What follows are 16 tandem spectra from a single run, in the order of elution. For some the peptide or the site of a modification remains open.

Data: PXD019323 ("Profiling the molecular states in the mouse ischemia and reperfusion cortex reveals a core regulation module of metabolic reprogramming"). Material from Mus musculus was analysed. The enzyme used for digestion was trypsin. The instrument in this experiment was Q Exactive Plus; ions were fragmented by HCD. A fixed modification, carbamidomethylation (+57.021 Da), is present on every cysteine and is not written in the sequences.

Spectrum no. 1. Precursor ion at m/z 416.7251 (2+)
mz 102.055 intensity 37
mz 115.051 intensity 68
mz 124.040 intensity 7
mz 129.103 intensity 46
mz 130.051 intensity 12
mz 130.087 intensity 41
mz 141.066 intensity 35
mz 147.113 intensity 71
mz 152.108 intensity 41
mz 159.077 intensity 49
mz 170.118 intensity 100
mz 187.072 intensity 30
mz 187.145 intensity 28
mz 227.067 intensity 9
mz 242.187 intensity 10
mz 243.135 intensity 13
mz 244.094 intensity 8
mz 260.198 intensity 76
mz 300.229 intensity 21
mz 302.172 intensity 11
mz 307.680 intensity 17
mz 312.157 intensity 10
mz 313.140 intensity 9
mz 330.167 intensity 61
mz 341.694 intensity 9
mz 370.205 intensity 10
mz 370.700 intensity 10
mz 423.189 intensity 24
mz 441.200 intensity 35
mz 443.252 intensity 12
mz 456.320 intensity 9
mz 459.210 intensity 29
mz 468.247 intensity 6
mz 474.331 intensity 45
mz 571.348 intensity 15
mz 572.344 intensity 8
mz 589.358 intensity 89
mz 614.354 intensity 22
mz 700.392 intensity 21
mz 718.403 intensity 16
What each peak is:
y1	147.113
y2	260.198
y3	474.331
y4	589.358
y5	718.403
b2	115.051
b3	244.094
y1-H2O	129.103
y1-NH3	130.087
y2-H2O	242.187
y3-H2O	456.320
y4-H2O	571.348
y5-H2O	700.392
internal-EDK[+86.0368]-H2O	441.200
internal-DK[+86.0368]L	443.252
internal-EDK[+86.0368]	459.210
immonium E	102.055
Leading candidate: GGEDK[+86.0368]LK
Certainty: probable, 90%

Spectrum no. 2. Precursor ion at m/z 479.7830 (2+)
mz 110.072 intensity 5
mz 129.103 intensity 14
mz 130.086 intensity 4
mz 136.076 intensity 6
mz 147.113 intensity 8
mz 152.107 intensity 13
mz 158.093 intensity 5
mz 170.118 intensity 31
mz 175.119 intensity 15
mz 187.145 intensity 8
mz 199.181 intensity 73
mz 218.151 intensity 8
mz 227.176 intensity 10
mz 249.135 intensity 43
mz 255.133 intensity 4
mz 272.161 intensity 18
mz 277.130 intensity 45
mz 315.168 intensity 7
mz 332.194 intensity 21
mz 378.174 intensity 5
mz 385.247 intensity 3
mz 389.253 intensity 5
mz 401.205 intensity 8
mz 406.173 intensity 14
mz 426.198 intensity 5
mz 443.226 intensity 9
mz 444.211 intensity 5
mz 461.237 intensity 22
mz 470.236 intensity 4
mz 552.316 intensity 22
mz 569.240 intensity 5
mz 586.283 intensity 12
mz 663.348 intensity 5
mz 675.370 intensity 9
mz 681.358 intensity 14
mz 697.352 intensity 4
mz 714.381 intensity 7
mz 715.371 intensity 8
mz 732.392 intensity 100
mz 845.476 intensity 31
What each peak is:
y1	147.113
y2	218.151
y3	332.194
y4	461.237
y5	675.370
y6	732.392
y7	845.476
b2	227.176
y1-H2O	129.103
y1-NH3	130.086
y3-NH3	315.168
y4-H2O	443.226
y4-NH3	444.211
y6-H2O	714.381
y6-NH3	715.371
a2	199.181
internal-GK[+86.0368]	272.161
internal-LGK[+86.0368]	385.247
internal-GK[+86.0368]E	401.205
Leading candidate: LLGK[+86.0368]ENAK
Certainty: probable, 90%

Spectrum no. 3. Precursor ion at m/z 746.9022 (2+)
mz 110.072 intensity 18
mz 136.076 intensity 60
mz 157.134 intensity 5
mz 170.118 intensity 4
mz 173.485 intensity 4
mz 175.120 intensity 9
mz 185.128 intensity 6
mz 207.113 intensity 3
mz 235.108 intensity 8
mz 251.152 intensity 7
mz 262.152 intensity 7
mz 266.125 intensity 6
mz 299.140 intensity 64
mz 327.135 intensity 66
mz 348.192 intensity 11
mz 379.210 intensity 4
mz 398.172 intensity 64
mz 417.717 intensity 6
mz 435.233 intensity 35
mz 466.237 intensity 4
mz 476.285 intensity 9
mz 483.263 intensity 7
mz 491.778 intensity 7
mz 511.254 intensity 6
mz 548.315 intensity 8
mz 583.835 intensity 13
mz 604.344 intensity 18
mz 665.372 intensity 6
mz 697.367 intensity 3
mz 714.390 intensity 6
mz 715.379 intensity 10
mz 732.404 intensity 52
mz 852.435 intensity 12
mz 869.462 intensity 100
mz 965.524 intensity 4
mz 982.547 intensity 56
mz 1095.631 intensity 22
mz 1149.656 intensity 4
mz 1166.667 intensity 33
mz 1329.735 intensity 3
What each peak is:
y1	175.120
y2	262.152
y3	476.285
y4	604.344
y5	732.404
y6	869.462
y6(2+)	435.233
y7	982.547
y7(2+)	491.778
y8	1095.631
y8(2+)	548.315
y9	1166.667
y9(2+)	583.835
y10	1329.735
y10(2+)	665.372
b2	327.135
b3	398.172
b4	511.254
y5-H2O	714.390
y5-NH3	715.379
y6-NH3	852.435
y7-NH3	965.524
y7-NH3(2+)	483.263
a2	299.140
internal-AL-CO	157.134
internal-AL	185.128
internal-YA-CO	207.113
internal-YA	235.108
internal-LH	251.152
internal-HQ	266.125
internal-YAL	348.192
internal-LHQ	379.210
immonium H	110.072
immonium Y	136.076
Leading candidate: YYALLHQQK[+86.0368]SR
Certainty: probable, 90%

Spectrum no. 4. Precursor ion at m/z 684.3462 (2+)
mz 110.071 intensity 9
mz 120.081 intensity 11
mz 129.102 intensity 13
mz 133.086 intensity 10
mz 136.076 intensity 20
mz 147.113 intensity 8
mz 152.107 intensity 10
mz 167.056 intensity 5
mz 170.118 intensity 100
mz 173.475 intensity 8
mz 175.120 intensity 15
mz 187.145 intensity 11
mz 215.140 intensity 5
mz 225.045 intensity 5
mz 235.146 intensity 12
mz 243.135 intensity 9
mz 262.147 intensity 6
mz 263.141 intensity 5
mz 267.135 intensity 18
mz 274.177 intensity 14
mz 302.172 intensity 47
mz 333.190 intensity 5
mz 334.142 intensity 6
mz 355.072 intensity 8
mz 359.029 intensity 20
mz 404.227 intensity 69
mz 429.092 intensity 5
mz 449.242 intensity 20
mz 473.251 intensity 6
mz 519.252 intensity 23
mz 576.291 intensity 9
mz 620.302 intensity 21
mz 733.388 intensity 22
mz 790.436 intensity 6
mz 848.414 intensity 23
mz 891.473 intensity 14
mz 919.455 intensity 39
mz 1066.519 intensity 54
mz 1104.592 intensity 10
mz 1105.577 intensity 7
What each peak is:
y1	175.120
y3	333.190
y4	404.227
y5	519.252
y6	620.302
y7	733.388
y8	848.414
y9	919.455
y10	1066.519
b2	302.172
b3	449.242
a2	274.177
internal-LT-CO	187.145
internal-LT	215.140
internal-FAD	334.142
immonium F	120.081
Leading candidate: SK[+86.0368]FADLTDAASR
Certainty: probable, 90%

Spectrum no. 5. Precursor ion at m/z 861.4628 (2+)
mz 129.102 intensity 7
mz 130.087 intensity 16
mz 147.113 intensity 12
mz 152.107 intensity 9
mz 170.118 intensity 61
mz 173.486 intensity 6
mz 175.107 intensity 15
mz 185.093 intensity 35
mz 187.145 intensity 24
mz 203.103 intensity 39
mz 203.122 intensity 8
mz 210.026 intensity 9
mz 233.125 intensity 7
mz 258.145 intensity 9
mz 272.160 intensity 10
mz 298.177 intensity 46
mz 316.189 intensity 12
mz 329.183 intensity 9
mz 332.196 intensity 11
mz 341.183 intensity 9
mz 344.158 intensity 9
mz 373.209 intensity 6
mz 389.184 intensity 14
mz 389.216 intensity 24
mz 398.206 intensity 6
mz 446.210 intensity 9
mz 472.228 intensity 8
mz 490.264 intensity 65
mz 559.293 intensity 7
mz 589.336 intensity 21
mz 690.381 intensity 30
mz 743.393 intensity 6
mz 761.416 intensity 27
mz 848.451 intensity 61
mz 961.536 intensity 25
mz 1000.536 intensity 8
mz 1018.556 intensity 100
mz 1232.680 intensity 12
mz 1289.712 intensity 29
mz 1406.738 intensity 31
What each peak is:
y1	147.113
y3	332.196
y4	389.216
y5	490.264
y6	589.336
y7	690.381
y8	761.416
y9	848.451
y10	961.536
y11	1018.556
b2	203.103
b3	316.189
y1-H2O	129.102
y1-NH3	130.087
y2-NH3	258.145
b2-H2O	185.093
b3-H2O	298.177
a2	175.107
internal-LSA	272.160
internal-GLSA	329.183
internal-TGGQ	344.158
internal-LSAT	373.209
Leading candidate: TTICGK[+42.0106]GLSATVTGGQK with an M+1 precursor
Certainty: probable, 90%

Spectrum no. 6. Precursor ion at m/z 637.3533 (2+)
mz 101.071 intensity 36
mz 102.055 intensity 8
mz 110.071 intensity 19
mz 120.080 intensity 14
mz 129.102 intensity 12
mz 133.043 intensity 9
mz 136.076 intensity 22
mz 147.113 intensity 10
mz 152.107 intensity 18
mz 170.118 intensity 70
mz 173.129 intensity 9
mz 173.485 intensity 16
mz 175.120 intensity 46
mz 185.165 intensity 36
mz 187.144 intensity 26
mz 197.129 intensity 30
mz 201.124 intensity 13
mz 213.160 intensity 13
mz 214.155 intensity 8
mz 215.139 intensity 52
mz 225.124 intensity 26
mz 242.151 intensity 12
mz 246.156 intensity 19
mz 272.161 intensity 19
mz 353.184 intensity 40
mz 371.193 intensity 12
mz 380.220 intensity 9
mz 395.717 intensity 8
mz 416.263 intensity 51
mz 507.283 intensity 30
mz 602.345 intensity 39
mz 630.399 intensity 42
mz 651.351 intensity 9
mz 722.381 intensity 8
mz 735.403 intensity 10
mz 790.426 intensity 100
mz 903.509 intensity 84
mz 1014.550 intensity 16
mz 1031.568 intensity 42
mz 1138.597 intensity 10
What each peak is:
y1	175.120
y2	246.156
y4	416.263
y5	630.399
y6	790.426
y6(2+)	395.717
y7	903.509
y8	1031.568
b3	371.193
y8-NH3	1014.550
b2-H2O	225.124
b3-H2O	353.184
a1	102.055
a2	215.139
internal-LQ-CO	214.155
internal-LQ	242.151
internal-K[+86.0368]G	272.161
immonium Q	101.071
immonium C(cam)	133.043
Leading candidate: ELQLCK[+86.0368]GLAR
Certainty: probable, 90%

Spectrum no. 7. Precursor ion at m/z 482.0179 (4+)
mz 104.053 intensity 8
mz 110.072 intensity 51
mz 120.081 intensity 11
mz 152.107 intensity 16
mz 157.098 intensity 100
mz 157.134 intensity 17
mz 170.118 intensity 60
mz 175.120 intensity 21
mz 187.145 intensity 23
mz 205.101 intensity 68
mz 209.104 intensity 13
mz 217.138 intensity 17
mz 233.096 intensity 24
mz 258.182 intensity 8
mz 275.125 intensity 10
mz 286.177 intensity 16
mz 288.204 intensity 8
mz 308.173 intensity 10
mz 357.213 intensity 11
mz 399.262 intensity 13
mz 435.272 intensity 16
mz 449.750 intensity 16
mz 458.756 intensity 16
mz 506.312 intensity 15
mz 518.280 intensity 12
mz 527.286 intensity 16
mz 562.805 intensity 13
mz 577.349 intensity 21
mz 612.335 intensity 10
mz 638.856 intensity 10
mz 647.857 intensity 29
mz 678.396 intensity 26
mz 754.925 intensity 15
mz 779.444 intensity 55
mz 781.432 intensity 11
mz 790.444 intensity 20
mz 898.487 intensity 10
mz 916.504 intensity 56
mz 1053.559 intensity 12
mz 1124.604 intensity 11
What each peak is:
y1	175.120
y2	288.204
y3	435.272
y4	506.312
y5	577.349
y6	678.396
y7	779.444
y8	916.504
y8(2+)	458.756
y9	1053.559
y9(2+)	527.286
y10	1124.604
y10(2+)	562.805
y11(2+)	612.335
y12(2+)	647.857
y13(2+)	754.925
y14(2+)	790.444
b2	233.096
y8-H2O	898.487
y8-H2O(2+)	449.750
y9-H2O(2+)	518.280
y12-H2O(2+)	638.856
y14-H2O(2+)	781.432
a2	205.101
internal-AH	209.104
internal-AK[+86.0368]-CO	258.182
internal-HH	275.125
internal-AK[+86.0368]	286.177
internal-VAH	308.173
internal-AK[+86.0368]A	357.213
internal-LAK[+86.0368]	399.262
immonium M	104.053
immonium H	110.072
immonium F	120.081
Leading candidate: TMLAK[+86.0368]AVAHHTTAAFIR
Certainty: probable, 90%

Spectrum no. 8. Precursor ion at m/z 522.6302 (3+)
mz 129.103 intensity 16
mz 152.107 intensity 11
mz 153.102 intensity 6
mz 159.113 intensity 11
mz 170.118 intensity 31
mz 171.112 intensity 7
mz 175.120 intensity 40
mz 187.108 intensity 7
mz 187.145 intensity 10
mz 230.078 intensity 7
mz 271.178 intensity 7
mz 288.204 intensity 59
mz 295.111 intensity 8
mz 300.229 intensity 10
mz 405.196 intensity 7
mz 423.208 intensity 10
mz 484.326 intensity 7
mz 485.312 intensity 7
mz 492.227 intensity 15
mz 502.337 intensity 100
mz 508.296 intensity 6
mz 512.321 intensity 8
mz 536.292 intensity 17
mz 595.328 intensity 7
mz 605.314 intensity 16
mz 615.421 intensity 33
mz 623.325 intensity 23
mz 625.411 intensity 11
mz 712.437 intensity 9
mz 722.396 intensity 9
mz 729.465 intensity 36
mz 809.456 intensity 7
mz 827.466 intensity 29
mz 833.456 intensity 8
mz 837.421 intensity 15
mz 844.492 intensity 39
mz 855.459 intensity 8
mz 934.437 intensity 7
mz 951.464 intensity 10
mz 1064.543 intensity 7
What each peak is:
y1	175.120
y2	288.204
y3	502.337
y4	615.421
y5	729.465
y6	844.492
b3	423.208
b4	536.292
b5	623.325
b6	722.396
b7	837.421
b8	951.464
b9	1064.543
y2-NH3	271.178
y3-H2O	484.326
y3-NH3	485.312
y5-NH3	712.437
y6-NH3	827.466
b3-H2O	405.196
b5-H2O	605.314
b8-NH3	934.437
a4	508.296
a5	595.328
internal-SV-CO	159.113
internal-SV	187.108
internal-DN	230.078
internal-YM	295.111
Leading candidate: KYMLSVDNLK[+86.0368]LR
Certainty: probable, 90%

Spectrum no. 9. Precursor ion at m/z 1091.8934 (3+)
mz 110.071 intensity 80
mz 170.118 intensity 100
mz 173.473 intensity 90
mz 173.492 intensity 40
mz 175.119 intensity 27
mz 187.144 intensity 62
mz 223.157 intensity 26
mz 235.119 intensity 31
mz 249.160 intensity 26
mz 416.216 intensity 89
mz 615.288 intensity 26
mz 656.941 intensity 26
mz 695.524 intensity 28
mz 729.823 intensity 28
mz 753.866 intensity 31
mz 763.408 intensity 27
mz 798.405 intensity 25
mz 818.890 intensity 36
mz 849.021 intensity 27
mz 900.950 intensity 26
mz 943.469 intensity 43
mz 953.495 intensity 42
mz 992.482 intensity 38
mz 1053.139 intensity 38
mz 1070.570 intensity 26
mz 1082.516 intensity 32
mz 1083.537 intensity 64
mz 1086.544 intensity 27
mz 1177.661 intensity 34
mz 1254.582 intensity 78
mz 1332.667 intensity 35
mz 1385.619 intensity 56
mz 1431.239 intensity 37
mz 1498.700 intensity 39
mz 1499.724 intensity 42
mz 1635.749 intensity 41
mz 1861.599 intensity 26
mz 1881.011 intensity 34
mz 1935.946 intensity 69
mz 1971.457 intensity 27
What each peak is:
y1	175.119
y8	953.495
y9	1082.516
y11	1254.582
y12	1385.619
y13	1498.700
y14	1635.749
y16(2+)	943.469
b3	416.216
b10	1177.661
b13(2+)	763.408
immonium H	110.071
Leading candidate: NSK[+86.0368]PVHTTILNPHIHLMGDESACIAYIR
Certainty: outside chance, 35%
Runners-up: something else, favoured, 65%

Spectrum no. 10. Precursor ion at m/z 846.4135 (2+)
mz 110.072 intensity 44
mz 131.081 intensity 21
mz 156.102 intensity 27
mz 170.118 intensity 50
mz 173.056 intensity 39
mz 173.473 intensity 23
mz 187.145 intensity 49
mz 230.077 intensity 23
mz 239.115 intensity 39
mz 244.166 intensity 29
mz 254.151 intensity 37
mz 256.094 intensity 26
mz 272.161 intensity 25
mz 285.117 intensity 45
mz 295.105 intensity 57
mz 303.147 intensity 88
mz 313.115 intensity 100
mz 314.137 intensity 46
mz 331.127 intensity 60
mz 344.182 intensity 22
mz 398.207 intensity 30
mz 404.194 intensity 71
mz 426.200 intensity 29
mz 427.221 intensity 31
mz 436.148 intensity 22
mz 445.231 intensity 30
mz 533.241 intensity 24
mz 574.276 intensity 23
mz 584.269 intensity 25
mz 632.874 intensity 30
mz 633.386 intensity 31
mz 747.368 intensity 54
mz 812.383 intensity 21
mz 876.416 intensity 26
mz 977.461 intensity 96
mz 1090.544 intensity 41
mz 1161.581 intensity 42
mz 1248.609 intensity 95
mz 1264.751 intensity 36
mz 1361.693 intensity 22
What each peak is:
y2	303.147
y3	404.194
y4	533.241
y5	747.368
y6	876.416
y7	977.461
y8	1090.544
y9	1161.581
y10	1248.609
y11	1361.693
b2	173.056
b3	230.077
b4	331.127
b4-H2O	313.115
b5-H2O	426.200
b7-H2O	584.269
internal-TH	239.115
internal-GTI-H2O	254.151
internal-GTI	272.161
internal-EK[+86.0368]	344.182
internal-TEK[+86.0368]-H2O	427.221
internal-TEK[+86.0368]	445.231
internal-TEK[+86.0368]E	574.276
immonium H	110.072
Leading candidate: GDGTISAITEK[+86.0368]ETHF
Certainty: probable, 90%

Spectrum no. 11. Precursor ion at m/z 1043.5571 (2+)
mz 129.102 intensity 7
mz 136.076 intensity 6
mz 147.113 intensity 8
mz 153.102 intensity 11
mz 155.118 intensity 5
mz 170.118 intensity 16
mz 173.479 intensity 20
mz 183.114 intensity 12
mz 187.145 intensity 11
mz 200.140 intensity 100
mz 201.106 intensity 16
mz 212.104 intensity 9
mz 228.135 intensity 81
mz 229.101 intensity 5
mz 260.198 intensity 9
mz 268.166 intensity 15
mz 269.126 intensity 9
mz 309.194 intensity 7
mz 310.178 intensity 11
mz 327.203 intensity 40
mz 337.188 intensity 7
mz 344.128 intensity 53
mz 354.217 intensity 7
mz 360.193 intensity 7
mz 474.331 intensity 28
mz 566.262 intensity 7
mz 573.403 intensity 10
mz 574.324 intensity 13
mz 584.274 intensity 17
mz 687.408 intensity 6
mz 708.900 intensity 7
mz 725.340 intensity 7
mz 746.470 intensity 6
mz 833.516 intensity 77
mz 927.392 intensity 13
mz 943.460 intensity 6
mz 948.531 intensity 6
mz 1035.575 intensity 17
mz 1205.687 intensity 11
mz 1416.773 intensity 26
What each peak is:
y1	147.113
y2	260.198
y3	474.331
y4	573.403
y6	833.516
y7	948.531
y8	1035.575
y10	1205.687
y12	1416.773
y12(2+)	708.900
b2	228.135
b3	327.203
y1-H2O	129.102
b3-H2O	309.194
b3-NH3	310.178
a2	200.140
internal-PM-CO	201.106
internal-PN	212.104
internal-PM	229.101
internal-PNG	269.126
internal-PMD	344.128
internal-PYV	360.193
internal-PYVK[+86.0368]	574.324
internal-PYVK[+86.0368]L	687.408
immonium Y	136.076
Leading candidate: NLVPMDPNGLSDPYVK[+86.0368]LK
Certainty: probable, 90%

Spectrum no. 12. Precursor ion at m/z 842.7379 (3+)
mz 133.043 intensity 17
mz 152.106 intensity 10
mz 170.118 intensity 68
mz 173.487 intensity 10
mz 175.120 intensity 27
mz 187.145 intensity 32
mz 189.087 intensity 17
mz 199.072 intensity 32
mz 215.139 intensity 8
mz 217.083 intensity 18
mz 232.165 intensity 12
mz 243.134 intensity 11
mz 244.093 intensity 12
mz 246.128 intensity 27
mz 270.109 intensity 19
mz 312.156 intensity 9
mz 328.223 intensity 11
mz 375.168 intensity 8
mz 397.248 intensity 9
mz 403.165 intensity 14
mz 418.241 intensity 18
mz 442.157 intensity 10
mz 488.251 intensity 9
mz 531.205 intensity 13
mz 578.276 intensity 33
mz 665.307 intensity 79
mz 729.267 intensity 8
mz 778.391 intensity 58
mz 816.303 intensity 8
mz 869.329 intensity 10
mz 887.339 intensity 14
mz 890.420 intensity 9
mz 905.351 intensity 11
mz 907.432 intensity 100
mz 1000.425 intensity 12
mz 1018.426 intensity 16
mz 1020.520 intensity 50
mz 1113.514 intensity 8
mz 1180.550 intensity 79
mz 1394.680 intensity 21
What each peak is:
y1	175.120
y4	418.241
y5	578.276
y6	665.307
y7	778.391
y8	907.432
y9	1020.520
y10	1180.550
y11	1394.680
b2	217.083
b6	531.205
b10	905.351
b2-H2O	199.072
b3-H2O	270.109
b5-H2O	442.157
b8-H2O	729.267
b9-H2O	816.303
b10-H2O	887.339
b11-H2O	1000.425
b12-H2O	1113.514
a2	189.087
internal-IE-CO	215.139
internal-IE	243.134
internal-AGD	244.093
internal-LK[+86.0368]	328.223
internal-K[+86.0368]C	375.168
internal-CIE	403.165
immonium C(cam)	133.043
Leading candidate: DTAGDASESALLK[+86.0368]CIELSCGSVR with an M+1 precursor
Certainty: probable, 90%

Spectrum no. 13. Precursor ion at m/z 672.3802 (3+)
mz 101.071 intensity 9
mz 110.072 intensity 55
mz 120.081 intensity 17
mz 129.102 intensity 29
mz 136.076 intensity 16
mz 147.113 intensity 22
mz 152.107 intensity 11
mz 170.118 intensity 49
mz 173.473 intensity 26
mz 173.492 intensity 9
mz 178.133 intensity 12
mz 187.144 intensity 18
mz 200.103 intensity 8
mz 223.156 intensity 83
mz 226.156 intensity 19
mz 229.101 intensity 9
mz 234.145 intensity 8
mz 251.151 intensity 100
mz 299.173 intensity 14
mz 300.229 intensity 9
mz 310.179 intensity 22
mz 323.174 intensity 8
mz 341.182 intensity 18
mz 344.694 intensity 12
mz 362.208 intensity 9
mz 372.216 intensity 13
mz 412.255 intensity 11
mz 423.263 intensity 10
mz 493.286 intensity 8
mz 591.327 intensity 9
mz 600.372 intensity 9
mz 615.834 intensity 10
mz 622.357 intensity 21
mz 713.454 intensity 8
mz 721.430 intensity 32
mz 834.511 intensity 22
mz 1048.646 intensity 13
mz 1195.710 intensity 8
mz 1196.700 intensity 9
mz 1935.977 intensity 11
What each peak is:
y1	147.113
y2	310.179
y3	423.263
y5	622.357
y6	721.430
y7	834.511
y8	1048.646
y9	1195.710
b2	251.151
b5	591.327
b6(2+)	344.694
y1-H2O	129.102
a2	223.156
internal-AQ	200.103
internal-PK	226.156
internal-PM	229.101
internal-VAQ	299.173
internal-PKD	341.182
internal-FK[+86.0368]	362.208
internal-LVAQ	412.255
immonium Q	101.071
immonium H	110.072
immonium F	120.081
immonium Y	136.076
Leading candidate: HLPKDPMFK[+86.0368]LVAQLYK with an M+1 precursor
Certainty: probable, 90%

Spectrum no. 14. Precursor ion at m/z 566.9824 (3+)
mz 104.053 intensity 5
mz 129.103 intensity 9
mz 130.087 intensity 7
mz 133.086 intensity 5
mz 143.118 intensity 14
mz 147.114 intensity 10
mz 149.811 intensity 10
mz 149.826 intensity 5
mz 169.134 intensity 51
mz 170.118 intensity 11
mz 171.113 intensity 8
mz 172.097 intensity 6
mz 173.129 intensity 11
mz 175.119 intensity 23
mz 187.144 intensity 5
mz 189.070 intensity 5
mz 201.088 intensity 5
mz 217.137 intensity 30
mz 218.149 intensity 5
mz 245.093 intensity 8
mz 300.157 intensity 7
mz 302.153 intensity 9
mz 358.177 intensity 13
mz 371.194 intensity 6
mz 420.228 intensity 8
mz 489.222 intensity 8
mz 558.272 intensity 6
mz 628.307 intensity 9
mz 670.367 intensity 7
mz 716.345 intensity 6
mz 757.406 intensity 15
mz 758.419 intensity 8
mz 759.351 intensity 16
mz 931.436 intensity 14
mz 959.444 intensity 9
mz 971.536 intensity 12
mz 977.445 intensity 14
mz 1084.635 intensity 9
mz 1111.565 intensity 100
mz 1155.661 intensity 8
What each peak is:
y1	147.114
y2	218.149
y4	420.228
y6	670.367
y7	757.406
y8	971.536
y9	1084.635
y10	1155.661
b3	302.153
y1-H2O	129.103
y1-NH3	130.087
a2	217.137
internal-GLE	300.157
internal-GLEA	371.194
immonium M	104.053
Leading candidate: LMGLEALK[+86.0368]SHIMAAK
Certainty: probable, 90%

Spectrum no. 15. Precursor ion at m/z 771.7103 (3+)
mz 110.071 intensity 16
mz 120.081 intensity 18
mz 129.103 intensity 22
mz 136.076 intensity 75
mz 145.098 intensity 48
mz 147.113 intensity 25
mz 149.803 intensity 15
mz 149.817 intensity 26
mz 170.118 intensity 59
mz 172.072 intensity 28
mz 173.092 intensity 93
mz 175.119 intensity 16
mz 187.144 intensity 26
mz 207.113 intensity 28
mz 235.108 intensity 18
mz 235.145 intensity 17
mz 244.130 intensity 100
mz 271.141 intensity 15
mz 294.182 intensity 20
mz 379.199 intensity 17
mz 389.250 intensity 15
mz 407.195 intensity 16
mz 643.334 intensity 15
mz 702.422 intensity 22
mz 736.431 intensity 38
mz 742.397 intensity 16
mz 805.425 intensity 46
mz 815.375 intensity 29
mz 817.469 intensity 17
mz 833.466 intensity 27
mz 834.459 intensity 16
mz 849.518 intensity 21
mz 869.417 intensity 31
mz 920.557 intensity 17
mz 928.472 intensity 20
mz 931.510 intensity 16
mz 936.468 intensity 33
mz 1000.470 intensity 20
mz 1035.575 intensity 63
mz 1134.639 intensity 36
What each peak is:
y1	175.119
y2	389.250
y6	869.417
y7	1000.470
b8	815.375
b9	928.472
y6-CH4SO	805.425
immonium F	120.081
Leading candidate: VPSTETEALASNLMGM[+15.9949]FEK[+86.0368]R
Certainty: uncertain, 40%
Runners-up: something else, uncertain, 60%

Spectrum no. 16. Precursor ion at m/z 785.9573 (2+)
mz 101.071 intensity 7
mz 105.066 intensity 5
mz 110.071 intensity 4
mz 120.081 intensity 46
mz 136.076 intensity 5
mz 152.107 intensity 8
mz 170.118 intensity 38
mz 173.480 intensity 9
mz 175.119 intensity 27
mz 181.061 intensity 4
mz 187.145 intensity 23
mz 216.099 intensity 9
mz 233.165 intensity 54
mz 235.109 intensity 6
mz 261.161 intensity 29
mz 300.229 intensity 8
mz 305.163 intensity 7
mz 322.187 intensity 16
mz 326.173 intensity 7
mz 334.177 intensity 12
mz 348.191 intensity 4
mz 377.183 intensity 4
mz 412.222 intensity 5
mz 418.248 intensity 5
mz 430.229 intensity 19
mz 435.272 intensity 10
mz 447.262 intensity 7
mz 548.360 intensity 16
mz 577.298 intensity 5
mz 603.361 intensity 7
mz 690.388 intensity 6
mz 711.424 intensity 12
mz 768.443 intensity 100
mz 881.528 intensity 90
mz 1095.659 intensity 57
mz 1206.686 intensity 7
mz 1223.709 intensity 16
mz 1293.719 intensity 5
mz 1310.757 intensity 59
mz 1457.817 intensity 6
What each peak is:
y1	175.119
y2	322.187
y3	435.272
y4	548.360
y5	711.424
y6	768.443
y7	881.528
y8	1095.659
y9	1223.709
y10	1310.757
y11	1457.817
b2	261.161
b3	348.191
b5	690.388
y2-NH3	305.163
y3-NH3	418.248
y9-NH3	1206.686
y10-NH3	1293.719
a2	233.165
internal-SQ	216.099
internal-FS	235.109
internal-LGY	334.177
internal-SQK[+86.0368]-H2O	412.222
internal-SQK[+86.0368]	430.229
internal-LGYL	447.262
internal-FSQK[+86.0368]	577.298
immonium Q	101.071
immonium F	120.081
immonium Y	136.076
Leading candidate: IFSQK[+86.0368]LGYLLFR
Certainty: probable, 90%